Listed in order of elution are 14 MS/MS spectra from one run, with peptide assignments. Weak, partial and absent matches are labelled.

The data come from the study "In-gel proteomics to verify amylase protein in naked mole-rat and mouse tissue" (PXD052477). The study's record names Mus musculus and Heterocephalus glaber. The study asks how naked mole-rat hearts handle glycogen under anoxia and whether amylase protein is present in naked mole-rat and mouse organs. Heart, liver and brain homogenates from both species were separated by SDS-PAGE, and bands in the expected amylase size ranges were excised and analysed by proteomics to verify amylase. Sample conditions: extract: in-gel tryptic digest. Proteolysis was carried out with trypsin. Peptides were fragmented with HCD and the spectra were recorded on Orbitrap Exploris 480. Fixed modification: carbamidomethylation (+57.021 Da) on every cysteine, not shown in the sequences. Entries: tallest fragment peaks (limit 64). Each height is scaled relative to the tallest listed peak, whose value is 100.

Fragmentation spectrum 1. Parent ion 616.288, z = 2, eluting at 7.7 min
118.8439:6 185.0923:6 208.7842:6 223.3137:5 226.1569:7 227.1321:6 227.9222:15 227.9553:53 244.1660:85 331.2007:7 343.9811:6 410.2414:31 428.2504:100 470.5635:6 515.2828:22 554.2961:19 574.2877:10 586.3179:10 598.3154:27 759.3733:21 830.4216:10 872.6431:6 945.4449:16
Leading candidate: ASGADAGQSPQSR
Probability: 0.90
Mods: none | Matched intensity: 12% | Precursor neutral mass: 1230.561 Da
Explained peaks:
- 574.2877: y5+
- 759.3733: y7+ +GQ
- 830.4216: y8+ +A
- 945.4449: y9+ +D

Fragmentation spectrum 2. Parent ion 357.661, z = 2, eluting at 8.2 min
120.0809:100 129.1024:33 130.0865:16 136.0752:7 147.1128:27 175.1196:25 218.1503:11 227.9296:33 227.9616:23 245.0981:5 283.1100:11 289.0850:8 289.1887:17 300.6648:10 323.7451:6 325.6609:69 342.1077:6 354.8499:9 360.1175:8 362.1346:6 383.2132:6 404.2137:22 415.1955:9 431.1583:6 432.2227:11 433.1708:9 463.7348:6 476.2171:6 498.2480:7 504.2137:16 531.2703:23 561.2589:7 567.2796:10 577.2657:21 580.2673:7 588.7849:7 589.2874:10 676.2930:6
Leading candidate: not identified
Precursor neutral mass: 713.307 Da

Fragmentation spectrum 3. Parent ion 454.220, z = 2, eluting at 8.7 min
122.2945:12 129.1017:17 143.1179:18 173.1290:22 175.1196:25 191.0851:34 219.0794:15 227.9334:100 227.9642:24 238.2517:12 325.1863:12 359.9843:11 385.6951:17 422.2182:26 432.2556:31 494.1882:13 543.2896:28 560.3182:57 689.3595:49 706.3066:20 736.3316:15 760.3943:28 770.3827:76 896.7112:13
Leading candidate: M[Oxidation]AEQSAVR
Probability: 0.95
Mods: oxidation on M1 | Matched intensity: 43% | Protein match: MAP7 domain-containing protein 2 isoform X1 (Map7d2, A0AAX6Q607) | Precursor neutral mass: 906.425 Da
Explained peaks:
- 175.1196: y1+ +R
- 432.2556: y4+ +SAV
- 560.3182: y5+ +Q
- 689.3595: y6+ +E
- 760.3943: y7+ +A
- 219.0794: b2+ +M[Oxidation]A
- 543.2896: y5-NH3+
- 191.0851: a2+
- 422.2182: p-CH4SO++

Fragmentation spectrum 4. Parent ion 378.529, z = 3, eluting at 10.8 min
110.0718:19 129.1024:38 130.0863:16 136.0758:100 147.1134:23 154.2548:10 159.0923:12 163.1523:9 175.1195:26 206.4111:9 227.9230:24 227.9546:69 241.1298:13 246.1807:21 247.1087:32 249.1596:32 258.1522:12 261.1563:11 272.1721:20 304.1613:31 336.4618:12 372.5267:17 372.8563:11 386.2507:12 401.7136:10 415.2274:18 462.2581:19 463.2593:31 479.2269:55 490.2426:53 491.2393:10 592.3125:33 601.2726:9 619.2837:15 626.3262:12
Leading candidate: TRKEEWER
Probability: 0.95
Mods: none | Matched intensity: 26% | Precursor neutral mass: 1132.565 Da
Explained peaks:
- 175.1195: y1+ +R
- 304.1613: y2+ +E
- 490.2426: y3+ +W
- 619.2837: y4+ +E
- 258.1522: b2+ +TR
- 386.2507: b3+ +K
- 601.2726: y4-H2O+
- 241.1298: b2-NH3+
- 626.3262: b5-H2O+
- 372.5267: p-H2O+++
- 372.8563: p-NH3+++
- 159.0923: immonium W

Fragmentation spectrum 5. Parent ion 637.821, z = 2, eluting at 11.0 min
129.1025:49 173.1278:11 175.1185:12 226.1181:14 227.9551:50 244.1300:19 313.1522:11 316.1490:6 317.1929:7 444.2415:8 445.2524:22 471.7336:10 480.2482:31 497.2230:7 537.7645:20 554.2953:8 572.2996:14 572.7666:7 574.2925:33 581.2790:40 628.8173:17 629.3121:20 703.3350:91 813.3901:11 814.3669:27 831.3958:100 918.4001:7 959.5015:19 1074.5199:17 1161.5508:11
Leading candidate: no confident match
Precursor neutral mass: 1273.627 Da

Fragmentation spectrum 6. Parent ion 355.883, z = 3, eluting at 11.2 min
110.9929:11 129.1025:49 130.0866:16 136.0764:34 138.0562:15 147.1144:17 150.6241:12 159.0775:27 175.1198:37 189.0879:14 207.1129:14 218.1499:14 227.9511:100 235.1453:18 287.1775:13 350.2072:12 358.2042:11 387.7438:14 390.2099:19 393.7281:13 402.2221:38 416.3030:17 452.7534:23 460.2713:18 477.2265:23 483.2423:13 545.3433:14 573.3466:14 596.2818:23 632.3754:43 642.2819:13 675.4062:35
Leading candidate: KYVSKELAK
Probability: 0.90
Mods: none | Matched intensity: 28% | Precursor neutral mass: 1064.627 Da
Explained peaks:
- 147.1144: y1+ +K
- 218.1499: y2+ +A
- 460.2713: y4+ +EL
- 675.4062: y6+ +SK
- 387.7438: y7++ +V
- 129.1025: y1-H2O+
- 130.0866: y1-NH3+
- 350.2072: p-NH3+++
- 136.0764: immonium Y

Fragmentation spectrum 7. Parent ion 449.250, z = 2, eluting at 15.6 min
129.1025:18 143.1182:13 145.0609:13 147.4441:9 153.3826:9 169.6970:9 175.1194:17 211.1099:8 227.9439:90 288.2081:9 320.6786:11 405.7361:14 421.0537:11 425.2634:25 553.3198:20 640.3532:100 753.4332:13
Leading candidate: SGLSQHLR
Probability: 0.99
Mods: none | Matched intensity: 57% | Protein match: Zinc finger protein 92 homolog isoform X1 (Zfp92, A0AAX6QJH5) | Precursor neutral mass: 896.485 Da
Explained peaks:
- 175.1194: y1+ +R
- 288.2081: y2+ +L
- 425.2634: y3+ +H
- 553.3198: y4+ +Q
- 640.3532: y5+ +S
- 320.6786: y5++
- 753.4332: y6+ +L
- 405.7361: y7++ +G
- 145.0609: b2+ +SG

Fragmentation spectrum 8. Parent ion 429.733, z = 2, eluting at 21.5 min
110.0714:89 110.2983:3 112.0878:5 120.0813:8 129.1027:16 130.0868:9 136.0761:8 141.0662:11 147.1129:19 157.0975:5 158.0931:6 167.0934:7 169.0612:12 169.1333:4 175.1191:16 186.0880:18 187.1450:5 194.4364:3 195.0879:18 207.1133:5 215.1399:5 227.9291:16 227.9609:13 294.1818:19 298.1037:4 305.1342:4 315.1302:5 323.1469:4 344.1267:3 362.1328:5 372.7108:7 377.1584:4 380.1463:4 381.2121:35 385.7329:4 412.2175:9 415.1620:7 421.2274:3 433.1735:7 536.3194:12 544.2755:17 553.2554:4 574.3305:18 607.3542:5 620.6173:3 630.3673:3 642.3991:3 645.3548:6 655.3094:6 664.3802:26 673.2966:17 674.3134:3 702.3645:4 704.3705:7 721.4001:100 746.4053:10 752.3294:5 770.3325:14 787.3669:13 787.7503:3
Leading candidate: HGQFTLR
Probability: 0.60
Precursor neutral mass: 857.451 Da
Explained peaks:
- 175.1191: y1+ +R
- 536.3194: y4+ +FTL
- 664.3802: y5+ +Q
- 721.4001: y6+ +G
- 195.0879: b2+ +HG
- 323.1469: b3+ +Q
- 158.0931: y1-NH3+
- 704.3705: y6-NH3+
- 305.1342: b3-H2O+
- 553.2554: b5-H2O+
- 167.0934: a2+
- 186.0880: int. GQ
- 187.1450: int. TL-CO
- 215.1399: int. TL
- 110.0714: immonium H
- 112.0878: immonium R-NH3
- 120.0813: immonium F

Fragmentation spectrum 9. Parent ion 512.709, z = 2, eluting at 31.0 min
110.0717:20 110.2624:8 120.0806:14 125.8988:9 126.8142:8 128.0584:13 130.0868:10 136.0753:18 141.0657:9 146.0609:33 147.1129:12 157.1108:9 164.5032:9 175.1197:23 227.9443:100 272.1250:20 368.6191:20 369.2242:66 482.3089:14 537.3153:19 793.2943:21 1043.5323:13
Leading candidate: unassigned
Precursor neutral mass: 1023.403 Da

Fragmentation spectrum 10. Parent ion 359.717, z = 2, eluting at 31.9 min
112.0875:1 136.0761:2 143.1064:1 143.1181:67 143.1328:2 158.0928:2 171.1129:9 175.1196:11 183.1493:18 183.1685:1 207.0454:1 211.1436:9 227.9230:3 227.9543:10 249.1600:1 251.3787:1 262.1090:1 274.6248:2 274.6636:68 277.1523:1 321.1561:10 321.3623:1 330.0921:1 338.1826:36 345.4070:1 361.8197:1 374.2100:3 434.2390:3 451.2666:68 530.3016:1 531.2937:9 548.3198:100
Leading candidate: no peptide assigned
Precursor neutral mass: 717.419 Da

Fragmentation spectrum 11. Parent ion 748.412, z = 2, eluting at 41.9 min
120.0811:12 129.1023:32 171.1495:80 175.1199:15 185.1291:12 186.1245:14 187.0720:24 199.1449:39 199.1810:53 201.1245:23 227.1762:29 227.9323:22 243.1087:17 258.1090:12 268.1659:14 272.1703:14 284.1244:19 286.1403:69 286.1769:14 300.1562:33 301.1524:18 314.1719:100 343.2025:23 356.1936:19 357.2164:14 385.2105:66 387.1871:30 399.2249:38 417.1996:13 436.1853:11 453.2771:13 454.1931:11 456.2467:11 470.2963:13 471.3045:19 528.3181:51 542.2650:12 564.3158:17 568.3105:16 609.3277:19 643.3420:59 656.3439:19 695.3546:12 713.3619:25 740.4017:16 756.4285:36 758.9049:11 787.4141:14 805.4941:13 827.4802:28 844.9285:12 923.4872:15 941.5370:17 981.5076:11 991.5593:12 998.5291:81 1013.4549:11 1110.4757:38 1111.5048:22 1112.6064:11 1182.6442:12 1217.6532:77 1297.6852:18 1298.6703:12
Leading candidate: unknown
Precursor neutral mass: 1494.809 Da

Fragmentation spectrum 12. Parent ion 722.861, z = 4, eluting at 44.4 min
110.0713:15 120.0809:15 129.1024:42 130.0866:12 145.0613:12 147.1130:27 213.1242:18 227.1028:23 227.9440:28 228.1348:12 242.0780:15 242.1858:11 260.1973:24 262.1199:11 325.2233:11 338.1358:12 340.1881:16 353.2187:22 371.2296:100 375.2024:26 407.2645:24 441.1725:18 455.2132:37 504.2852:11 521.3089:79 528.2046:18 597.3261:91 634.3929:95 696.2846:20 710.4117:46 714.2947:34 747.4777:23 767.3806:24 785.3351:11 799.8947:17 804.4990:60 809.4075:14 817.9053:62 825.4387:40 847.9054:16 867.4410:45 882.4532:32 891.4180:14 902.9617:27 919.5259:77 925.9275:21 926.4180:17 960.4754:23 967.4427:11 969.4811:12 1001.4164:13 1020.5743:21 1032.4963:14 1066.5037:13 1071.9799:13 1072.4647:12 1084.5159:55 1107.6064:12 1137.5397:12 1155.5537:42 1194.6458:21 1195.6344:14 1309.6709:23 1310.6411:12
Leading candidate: no reliable match
Precursor neutral mass: 2887.415 Da

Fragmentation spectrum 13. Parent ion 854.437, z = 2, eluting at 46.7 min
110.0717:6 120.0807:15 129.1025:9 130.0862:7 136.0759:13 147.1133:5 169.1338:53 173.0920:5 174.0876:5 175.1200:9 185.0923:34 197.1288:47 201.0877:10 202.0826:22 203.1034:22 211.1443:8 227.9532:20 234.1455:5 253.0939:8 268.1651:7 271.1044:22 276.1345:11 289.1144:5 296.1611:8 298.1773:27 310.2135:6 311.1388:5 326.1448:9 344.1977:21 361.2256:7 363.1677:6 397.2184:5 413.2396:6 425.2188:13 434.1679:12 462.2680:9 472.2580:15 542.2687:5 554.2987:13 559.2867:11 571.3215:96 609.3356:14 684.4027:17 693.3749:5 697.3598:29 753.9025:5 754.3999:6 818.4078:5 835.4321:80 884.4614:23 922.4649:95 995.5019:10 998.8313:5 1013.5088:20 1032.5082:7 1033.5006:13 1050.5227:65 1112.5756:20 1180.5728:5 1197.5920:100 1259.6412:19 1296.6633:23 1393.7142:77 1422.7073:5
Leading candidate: none found
Precursor neutral mass: 1706.859 Da

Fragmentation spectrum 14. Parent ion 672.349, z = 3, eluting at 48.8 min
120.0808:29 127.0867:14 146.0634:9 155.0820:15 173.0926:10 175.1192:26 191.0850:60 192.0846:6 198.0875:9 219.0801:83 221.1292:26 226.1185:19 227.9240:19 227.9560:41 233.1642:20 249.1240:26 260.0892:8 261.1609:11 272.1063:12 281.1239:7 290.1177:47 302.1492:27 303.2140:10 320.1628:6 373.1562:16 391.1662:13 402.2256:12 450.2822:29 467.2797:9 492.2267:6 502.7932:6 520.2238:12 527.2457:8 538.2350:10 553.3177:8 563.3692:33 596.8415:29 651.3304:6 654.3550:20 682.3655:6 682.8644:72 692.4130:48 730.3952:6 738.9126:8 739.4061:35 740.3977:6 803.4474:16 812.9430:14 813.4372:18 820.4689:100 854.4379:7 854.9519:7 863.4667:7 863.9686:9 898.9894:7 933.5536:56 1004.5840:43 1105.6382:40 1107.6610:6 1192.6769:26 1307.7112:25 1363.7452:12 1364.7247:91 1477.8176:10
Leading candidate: unassigned
Precursor neutral mass: 2014.025 Da